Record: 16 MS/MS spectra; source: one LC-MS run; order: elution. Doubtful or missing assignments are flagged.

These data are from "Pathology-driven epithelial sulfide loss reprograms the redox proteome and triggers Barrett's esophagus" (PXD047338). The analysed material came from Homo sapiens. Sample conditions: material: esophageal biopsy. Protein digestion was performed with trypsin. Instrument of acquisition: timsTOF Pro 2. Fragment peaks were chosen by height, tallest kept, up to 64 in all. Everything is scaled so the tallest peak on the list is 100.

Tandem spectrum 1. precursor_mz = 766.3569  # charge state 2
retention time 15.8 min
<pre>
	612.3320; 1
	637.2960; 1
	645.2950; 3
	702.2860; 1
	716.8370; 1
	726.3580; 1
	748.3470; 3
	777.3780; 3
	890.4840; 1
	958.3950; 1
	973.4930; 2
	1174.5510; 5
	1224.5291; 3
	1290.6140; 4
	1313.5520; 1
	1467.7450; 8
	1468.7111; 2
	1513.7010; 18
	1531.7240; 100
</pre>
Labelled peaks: 777.38 is y7; 890.48 is y8 +L; 1174.55 is y10 +HM(ox); 645.30 is y11++ +N(deam); 1531.72 is parent
Ranked matches:
1. ELN(deam)HM(ox)LSDTGNRK, 75%

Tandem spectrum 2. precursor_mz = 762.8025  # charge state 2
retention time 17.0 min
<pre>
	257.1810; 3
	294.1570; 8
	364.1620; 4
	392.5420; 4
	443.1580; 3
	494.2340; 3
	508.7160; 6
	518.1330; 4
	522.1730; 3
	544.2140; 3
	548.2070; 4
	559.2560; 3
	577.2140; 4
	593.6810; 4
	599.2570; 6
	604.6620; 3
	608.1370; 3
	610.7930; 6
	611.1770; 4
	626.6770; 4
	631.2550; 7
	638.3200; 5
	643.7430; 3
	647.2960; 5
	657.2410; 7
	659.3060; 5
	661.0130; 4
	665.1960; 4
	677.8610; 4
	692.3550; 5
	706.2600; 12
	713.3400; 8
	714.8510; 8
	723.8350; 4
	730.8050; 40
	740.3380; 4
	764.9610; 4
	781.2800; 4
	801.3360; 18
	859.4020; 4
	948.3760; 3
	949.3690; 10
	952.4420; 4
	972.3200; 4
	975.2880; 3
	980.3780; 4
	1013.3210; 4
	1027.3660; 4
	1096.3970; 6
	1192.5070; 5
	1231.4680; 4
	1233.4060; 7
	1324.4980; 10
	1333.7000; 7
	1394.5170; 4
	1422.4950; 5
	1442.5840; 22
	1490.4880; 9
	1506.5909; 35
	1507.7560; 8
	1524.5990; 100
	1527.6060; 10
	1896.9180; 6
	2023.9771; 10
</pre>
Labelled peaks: 494.23 is y4; 801.34 is y7 +GSY; 548.21 is y9++ +MM(diox); 1324.50 is y11 +ND; 706.26 is y12++ +S; 781.28 is b7; 1231.47 is b11; 1394.52 is y12-NH3; 544.21 is b5-NH3; 730.81 is parent-CH4SO++; 1524.60 is parent
Ranked matches:
1. LSNDMM(diox)GSYAEM(ox)K, 25%
2. LSNDM(diox)MGSYAEM(ox)K, 15%

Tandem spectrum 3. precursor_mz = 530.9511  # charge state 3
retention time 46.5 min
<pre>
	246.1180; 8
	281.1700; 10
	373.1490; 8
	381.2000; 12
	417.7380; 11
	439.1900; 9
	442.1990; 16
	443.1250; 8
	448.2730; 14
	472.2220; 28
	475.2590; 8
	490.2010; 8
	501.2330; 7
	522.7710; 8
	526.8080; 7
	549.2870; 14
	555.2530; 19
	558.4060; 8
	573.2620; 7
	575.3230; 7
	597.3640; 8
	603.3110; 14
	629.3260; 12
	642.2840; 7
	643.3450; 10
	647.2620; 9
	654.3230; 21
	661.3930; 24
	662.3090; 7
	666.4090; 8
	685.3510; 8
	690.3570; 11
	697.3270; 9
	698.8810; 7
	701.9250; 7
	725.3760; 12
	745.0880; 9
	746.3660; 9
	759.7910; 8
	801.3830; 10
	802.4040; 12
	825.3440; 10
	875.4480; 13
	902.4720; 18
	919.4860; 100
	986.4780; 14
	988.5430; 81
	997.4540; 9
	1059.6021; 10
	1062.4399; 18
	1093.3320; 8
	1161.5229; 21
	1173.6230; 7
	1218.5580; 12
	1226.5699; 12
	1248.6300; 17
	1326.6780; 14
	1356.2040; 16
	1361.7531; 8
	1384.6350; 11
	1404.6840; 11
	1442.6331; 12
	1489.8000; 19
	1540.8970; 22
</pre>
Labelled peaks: 448.27 is y4; 661.39 is y6 +NV; 988.54 is y9 +PT(-h2o)F; 1059.60 is y10 +A; 1173.62 is y12 +GG; 1489.80 is y15 +KST; 475.26 is b5; 603.31 is b7 +GA; 629.33 is y13-NH3++; 1326.68 is b14-NH3
Ranked matches:
1. TKSTGGAPT(-h2o)FNVTVTK, 40%

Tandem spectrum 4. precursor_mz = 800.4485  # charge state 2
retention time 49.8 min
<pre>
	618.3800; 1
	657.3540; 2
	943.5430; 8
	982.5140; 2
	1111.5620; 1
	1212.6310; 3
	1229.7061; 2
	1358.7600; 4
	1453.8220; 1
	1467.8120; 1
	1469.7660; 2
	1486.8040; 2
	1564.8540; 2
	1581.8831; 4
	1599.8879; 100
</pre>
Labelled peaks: 618.38 is y5; 943.54 is y8 +PLD; 1229.71 is y11 +TGK; 1358.76 is y12 +E; 1486.80 is y13 +Q; 657.35 is b6; 982.51 is b9 +PLD; 1111.56 is b10 +E; 1469.77 is y13-NH3; 1599.89 is parent
Ranked matches:
1. LQETGKPLDETLKK, 99%
Chemical formula: C70H122N18O24
Explained intensity: 92%
Protein match: Annexin A1 (ANXA1, P04083)
Termini: one end was not made by the enzyme
Order not shown by the fragments: T4-K6, P7-D9, T11-K14

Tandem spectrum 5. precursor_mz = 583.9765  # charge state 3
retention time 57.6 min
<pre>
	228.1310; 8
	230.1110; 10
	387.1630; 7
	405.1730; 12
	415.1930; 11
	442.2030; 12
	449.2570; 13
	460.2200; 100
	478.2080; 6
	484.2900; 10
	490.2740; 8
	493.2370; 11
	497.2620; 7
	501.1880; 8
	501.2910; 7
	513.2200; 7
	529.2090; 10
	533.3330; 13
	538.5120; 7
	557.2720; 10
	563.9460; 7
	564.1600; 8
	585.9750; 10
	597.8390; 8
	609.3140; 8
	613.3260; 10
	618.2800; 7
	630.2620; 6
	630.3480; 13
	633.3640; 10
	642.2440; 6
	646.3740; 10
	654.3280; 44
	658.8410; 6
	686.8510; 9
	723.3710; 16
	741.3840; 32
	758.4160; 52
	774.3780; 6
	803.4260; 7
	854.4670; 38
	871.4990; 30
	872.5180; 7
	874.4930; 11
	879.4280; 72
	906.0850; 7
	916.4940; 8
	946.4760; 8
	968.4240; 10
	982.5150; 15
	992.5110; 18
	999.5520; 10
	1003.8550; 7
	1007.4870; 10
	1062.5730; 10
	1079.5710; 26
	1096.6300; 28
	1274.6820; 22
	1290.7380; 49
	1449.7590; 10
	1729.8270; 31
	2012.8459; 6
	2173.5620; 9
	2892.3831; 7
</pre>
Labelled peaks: 630.35 is y5; 758.42 is y6 +Q; 871.50 is y7 +L; 999.55 is y8 +Q; 1096.63 is y9 +P; 1290.74 is y11 +PP; 230.11 is b2 +QT; 460.22 is b4 +FT(-h2o); 557.27 is b5 +P; 654.33 is b6 +P; 879.43 is b8 +PQ; 992.51 is b9 +L; 484.29 is y4-H2O; 613.33 is y5-NH3; 741.38 is y6-NH3; 854.47 is y7-NH3; 982.52 is y8-NH3; 1079.57 is y9-NH3; 442.20 is b4-H2O
Ranked matches:
1. QTFT(-h2o)PPPQLQQQQVK, 70%
2. QT(-h2o)FTPPPQLQQQQVK, 15%
Protein match: Small proline-rich protein 3 (SPRR3, Q9UBC9)

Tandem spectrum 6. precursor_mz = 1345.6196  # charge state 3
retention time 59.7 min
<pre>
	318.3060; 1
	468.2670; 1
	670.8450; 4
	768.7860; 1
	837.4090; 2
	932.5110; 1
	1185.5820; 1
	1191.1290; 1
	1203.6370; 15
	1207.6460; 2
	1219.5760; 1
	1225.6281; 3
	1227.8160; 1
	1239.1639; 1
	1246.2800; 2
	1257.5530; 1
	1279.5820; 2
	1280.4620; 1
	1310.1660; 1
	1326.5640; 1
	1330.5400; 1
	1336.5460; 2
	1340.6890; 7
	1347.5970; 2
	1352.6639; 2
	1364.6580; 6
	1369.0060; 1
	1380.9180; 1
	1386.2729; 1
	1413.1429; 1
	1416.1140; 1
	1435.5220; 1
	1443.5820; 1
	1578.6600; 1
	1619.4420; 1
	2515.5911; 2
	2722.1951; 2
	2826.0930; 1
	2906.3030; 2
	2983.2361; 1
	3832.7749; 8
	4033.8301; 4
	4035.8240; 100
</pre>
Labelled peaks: 1340.69 is y11; 670.85 is y11++; 1347.60 is b26++
Ranked matches:
1. MELEDGVVYQEEPGGSGAVMSERVSGLAGSIYREFER with an M+1 precursor, 40%
2. MELEDGVVYQ(deam)EEPGGSGAVMSERVSGLAGSIYREFER, 10%

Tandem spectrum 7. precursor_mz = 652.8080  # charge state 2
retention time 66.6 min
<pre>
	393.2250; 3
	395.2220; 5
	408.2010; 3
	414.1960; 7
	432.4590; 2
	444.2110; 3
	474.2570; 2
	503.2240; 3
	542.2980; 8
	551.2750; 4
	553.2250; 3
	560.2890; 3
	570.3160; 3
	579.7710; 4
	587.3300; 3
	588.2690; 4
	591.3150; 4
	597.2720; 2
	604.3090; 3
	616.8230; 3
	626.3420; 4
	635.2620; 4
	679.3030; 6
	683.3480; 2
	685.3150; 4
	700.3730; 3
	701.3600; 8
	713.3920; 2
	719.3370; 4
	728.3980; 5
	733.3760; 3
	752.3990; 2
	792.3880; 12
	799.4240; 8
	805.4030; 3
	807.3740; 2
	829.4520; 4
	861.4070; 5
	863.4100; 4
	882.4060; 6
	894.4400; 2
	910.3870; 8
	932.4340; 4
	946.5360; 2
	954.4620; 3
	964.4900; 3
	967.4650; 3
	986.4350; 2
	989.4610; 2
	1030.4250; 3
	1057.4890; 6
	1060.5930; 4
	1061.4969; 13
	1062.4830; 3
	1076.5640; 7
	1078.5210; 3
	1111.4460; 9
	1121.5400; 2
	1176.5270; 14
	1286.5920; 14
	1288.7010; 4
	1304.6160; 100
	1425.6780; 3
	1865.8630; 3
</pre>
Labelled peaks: 395.22 is y3 +FTK; 542.30 is y4 +F; 861.41 is y6 +EW(kyn); 1061.50 is y8 +AE; 1176.53 is y9 +D; 444.21 is b4; 910.39 is b7 +EW(kyn)F; 882.41 is a7; 1304.62 is parent
Ranked matches:
1. KDAEEW(kyn)FFTK, 40%

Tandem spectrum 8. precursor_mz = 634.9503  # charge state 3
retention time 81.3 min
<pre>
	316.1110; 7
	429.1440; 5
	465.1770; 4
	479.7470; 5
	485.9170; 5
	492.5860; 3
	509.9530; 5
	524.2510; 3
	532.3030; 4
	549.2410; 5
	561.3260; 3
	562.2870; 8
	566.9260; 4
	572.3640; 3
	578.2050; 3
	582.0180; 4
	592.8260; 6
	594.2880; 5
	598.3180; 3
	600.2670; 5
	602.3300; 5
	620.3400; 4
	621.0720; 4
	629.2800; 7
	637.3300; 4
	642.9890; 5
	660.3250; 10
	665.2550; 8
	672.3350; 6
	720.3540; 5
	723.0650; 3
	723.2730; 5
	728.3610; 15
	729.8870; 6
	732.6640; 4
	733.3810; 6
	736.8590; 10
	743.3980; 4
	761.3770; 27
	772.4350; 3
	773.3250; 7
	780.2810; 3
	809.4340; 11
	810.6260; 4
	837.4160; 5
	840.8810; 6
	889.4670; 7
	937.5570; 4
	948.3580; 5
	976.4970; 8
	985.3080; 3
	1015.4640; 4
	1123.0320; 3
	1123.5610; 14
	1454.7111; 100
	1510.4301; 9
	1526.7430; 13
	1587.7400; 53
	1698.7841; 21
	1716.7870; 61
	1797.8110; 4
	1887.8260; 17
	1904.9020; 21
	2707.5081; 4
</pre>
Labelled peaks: 660.33 is y5; 761.38 is y6 +T; 889.47 is y7 +K; 976.50 is y8 +S; 1123.56 is y9 +F; 562.29 is y9++; 736.86 is y11++ +W(ox)F; 1587.74 is y12 +D; 1716.79 is y13 +E; 316.11 is b3 +DAE; 780.28 is b6 +DW(ox)F; 479.75 is y8-H2O++; 1454.71 is y11-H2O; 1698.78 is y13-H2O; 629.28 is parent-NH3+++; 465.18 is int. DW(ox)F
Ranked matches:
1. DAEDW(ox)FFSKTEELNR, 75%

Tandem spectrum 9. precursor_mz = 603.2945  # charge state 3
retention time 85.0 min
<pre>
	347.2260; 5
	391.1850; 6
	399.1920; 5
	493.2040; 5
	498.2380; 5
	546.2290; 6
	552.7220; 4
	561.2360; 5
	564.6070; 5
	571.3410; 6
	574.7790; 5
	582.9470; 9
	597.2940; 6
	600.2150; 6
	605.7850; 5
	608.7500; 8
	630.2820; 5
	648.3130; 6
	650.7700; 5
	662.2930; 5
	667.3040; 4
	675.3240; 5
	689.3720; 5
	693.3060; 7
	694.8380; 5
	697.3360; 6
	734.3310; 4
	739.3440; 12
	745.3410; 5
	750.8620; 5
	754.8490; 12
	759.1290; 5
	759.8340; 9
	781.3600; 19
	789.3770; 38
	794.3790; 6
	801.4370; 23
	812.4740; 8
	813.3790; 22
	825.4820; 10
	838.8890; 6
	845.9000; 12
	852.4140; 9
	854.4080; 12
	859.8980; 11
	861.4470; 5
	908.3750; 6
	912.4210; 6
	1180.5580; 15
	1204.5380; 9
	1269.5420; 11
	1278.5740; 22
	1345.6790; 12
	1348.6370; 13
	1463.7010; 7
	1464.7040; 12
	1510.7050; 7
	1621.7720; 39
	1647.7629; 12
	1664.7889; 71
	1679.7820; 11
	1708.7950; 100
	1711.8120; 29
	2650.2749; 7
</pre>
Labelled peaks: -
Ranked matches: unknown

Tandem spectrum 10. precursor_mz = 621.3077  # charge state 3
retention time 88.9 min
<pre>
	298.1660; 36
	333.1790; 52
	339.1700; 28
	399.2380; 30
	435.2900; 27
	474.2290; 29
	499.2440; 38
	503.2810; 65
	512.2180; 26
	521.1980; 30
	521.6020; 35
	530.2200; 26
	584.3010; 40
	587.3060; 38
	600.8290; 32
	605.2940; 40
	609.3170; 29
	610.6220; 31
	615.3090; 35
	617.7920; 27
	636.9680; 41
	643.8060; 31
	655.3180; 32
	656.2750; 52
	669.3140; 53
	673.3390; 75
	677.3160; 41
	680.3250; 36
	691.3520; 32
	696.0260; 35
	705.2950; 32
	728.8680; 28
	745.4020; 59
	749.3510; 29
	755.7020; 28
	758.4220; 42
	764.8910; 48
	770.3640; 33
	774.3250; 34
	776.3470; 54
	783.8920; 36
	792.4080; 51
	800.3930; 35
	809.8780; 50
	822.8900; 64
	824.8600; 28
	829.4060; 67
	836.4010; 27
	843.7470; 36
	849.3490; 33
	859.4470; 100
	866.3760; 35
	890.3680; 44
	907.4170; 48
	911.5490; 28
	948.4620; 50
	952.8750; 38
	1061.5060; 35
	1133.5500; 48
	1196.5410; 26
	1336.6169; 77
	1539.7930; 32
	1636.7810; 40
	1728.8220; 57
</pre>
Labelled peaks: 333.18 is y3 +DAK; 503.28 is y5 +GL; 656.28 is y6 +E(al); 1336.62 is y13; 866.38 is y8-NH3; 615.31 is parent-H2O+++
Ranked matches:
1. VQANLGAPDINIEGLDAK and an aluminium ion in place of three protons (+23.958 Da), position not fixed by the fragments, 40%

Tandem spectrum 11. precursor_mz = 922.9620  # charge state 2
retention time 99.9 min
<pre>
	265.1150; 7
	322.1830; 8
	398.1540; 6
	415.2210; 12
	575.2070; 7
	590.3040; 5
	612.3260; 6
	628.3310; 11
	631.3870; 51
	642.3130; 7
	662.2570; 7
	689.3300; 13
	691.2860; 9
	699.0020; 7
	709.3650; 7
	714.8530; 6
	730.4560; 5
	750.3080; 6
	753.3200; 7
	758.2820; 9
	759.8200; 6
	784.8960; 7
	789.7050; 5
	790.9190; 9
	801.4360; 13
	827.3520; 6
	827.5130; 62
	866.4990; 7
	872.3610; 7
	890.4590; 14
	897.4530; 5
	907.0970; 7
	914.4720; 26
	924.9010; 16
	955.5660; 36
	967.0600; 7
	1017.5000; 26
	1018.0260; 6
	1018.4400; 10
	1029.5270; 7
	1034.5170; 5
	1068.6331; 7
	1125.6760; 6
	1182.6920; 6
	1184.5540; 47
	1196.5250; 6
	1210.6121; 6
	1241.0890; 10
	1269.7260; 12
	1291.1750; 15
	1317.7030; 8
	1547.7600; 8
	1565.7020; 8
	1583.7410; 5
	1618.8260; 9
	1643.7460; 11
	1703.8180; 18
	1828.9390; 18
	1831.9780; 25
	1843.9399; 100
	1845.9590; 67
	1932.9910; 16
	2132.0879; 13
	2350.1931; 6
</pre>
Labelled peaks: 322.18 is y2 +FR; 631.39 is y5 +PIV; 730.46 is y6 +V; 827.51 is y7 +P; 955.57 is y8 +Q; 1068.63 is y9 +L; 1125.68 is y10 +G; 1182.69 is y11 +G; 1269.73 is y12 +S; 265.12 is b2 +TY; 575.21 is b4 +YM(ox); 662.26 is b5 +S; 758.28 is b7-H2O; 1196.53 is b11-NH3; 1843.94 is parent
Ranked matches:
1. TYYM(ox)SGGLQPVPIVFR with an M+1 precursor, 90%
Chemical formula: C86H130N20O23S
Explained intensity: 36%
Protein match: Pyruvate dehydrogenase E1 component subunit beta, mitochondrial (PDHB, P11177)
Order not shown by the fragments: T1-Y2, Y3-M4, P12-V14, F15-R16

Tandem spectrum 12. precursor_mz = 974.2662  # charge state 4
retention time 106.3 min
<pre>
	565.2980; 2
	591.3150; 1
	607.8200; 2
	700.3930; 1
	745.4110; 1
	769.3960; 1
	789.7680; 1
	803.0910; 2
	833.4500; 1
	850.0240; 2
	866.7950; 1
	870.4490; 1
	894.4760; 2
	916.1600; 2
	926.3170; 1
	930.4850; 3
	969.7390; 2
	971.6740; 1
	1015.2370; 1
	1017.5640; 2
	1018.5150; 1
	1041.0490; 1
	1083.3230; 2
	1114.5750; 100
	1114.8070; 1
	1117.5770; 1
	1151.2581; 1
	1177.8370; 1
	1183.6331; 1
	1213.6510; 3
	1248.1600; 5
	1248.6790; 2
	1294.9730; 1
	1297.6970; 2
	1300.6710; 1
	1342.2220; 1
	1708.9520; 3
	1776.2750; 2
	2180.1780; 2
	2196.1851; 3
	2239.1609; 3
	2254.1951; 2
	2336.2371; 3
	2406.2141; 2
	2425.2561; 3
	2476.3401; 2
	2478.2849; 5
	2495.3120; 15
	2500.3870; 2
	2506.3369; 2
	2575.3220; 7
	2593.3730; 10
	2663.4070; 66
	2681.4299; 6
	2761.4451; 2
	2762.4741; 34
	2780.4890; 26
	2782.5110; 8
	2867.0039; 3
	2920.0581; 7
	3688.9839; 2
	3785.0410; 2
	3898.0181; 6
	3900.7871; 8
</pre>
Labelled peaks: 745.41 is y7; 930.49 is y9 +AN; 1114.58 is y11 +PS; 1213.65 is y12 +V; 1300.67 is y13 +S; 916.16 is y27+++; 769.40 is b8; 2239.16 is b23; 2495.31 is b25 +LE(me); 1248.16 is b25++; 1297.70 is b26++ +V; 2681.43 is b27 +S; 894.48 is b27+++; 2780.49 is b28 +V; 565.30 is b6-H2O; 2478.28 is b25-NH3; 2663.41 is b27-H2O; 2762.47 is b28-H2O
Ranked matches:
1. VSAPEVSVGHKGGKPGLTIQAPQLE(me)VSVPSANIEGLEGK, 10%
2. VSAPEVSVGHKGGK(me)PGLTIQAPQLEVSVPSANIEGLEGK, 10%
3. VSAPEVSVGHK(me)GGKPGLTIQAPQLEVSVPSANIEGLEGK, 10%

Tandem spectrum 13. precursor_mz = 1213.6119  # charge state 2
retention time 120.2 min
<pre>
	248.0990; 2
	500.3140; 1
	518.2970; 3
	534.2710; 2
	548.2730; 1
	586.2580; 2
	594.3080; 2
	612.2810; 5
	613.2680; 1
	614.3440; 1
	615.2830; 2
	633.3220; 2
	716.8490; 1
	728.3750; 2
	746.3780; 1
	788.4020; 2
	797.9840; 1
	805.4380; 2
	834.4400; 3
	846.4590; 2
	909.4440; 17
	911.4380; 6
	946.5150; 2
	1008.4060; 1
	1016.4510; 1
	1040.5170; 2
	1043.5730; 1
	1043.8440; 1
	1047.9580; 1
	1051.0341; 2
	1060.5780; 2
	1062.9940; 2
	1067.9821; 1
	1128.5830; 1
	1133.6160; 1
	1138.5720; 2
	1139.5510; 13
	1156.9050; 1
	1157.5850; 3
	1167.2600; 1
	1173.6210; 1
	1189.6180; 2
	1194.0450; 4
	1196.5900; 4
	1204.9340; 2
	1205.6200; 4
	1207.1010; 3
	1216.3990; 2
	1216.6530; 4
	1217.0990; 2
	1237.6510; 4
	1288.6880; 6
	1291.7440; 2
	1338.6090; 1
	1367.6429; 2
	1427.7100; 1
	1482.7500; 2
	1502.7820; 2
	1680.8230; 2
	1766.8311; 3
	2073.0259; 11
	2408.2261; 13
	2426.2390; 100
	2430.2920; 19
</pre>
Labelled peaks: 612.28 is y5; 909.44 is y8 +PTV; 1138.57 is y10 +TQ; 1680.82 is y15; 633.32 is b6; 1060.58 is b10; 1189.62 is b11 +Q(deam); 1288.69 is b12 +V; 788.40 is y14-H2O++; 2426.24 is parent
Ranked matches:
1. LLDFGSLSNLQ(deam)VTQPTVGM(ox)NFK, 45%
2. LLDFGSLSN(deam)LQVTQPTVGM(ox)NFK, 30%

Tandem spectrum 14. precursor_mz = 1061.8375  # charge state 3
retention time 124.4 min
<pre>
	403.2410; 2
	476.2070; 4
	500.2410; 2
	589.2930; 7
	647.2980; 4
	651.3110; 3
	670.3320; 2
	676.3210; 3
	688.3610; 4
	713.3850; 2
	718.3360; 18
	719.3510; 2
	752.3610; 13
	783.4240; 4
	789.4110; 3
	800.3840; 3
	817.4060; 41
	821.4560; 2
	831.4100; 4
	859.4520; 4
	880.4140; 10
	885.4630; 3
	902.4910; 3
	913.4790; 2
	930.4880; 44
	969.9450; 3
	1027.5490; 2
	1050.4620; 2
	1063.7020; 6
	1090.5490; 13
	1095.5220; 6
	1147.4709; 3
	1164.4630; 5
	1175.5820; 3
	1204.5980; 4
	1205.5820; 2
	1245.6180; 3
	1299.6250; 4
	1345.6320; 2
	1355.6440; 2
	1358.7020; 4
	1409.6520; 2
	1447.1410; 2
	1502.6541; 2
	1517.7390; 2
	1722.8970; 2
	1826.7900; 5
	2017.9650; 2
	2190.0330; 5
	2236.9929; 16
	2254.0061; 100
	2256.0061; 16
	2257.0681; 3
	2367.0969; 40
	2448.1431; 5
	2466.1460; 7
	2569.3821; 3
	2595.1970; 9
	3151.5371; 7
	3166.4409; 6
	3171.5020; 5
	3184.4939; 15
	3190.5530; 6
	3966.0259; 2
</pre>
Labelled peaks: 651.31 is y5; 752.36 is y6 +T; 880.41 is y7 +Q; 1090.55 is y9 +PI; 1204.60 is y10 +N; 2254.01 is y20; 2367.10 is y21 +I; 2466.15 is y22 +V; 2595.20 is y23 +E; 476.21 is b5; 589.29 is b6 +L; 718.34 is b7 +E; 817.41 is b8 +V; 930.49 is b9 +I; 1027.55 is b10 +P; 688.36 is y6-CH4SO; 2236.99 is y20-NH3; 2448.14 is y22-H2O; 1345.63 is y24-H2O++; 789.41 is a8; 902.49 is a9
Ranked matches:
1. AFADALEVIPMALSENSGM(diox)NPIQTM(ox)TEVR, 40%

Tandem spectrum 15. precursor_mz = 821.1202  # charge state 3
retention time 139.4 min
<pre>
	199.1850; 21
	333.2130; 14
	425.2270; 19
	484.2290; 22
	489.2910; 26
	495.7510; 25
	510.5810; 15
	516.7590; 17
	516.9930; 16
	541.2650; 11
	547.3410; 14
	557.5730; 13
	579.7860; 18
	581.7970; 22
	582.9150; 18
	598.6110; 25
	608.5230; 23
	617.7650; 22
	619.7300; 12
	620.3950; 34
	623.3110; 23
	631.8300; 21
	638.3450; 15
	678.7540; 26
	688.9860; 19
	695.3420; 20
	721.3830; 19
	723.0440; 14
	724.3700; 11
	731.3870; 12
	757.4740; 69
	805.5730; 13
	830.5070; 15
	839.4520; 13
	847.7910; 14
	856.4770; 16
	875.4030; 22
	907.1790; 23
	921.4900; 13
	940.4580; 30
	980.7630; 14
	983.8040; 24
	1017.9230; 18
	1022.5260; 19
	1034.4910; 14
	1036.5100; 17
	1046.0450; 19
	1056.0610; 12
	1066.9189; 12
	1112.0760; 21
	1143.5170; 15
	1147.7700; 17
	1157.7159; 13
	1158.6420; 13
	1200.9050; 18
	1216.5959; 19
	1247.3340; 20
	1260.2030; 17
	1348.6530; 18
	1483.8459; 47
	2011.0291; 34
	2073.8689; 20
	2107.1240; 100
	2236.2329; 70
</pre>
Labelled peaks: -
Ranked matches: no peptide assigned

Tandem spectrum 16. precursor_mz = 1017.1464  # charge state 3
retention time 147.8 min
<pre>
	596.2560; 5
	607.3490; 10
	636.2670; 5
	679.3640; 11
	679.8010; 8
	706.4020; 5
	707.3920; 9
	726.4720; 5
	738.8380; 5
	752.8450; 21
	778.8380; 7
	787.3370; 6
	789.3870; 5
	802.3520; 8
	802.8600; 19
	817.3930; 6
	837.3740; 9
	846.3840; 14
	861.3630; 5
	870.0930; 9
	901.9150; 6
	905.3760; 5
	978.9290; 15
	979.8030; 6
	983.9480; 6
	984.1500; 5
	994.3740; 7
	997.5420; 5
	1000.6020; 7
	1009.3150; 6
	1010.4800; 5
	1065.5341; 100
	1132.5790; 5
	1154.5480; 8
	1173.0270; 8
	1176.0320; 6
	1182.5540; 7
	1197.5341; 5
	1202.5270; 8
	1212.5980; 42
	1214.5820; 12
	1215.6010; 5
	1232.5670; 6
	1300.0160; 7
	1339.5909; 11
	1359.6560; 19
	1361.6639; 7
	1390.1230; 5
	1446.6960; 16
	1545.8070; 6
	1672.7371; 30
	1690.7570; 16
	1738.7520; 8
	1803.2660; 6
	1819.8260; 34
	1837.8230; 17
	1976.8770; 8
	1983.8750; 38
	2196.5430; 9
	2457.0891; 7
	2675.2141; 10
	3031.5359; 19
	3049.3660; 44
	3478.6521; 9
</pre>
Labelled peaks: 706.40 is y5; 1065.53 is y8 +PDF; 1212.60 is y9 +F; 1359.66 is y10 +F; 1446.70 is y11 +S; 752.85 is b14++; 802.35 is b15++ +V; 1690.76 is b16 +S; 1837.82 is b17 +F; 2457.09 is b22; 2675.21 is b23 +W(diox); 1339.59 is b13-H2O; 1672.74 is b16-H2O; 837.37 is b16-NH3++; 1819.83 is b17-H2O; 983.95 is b18-H2O++
Ranked matches:
1. SSPRPDGVEDSTEFVSFFPDFLW(diox)TVR, 35%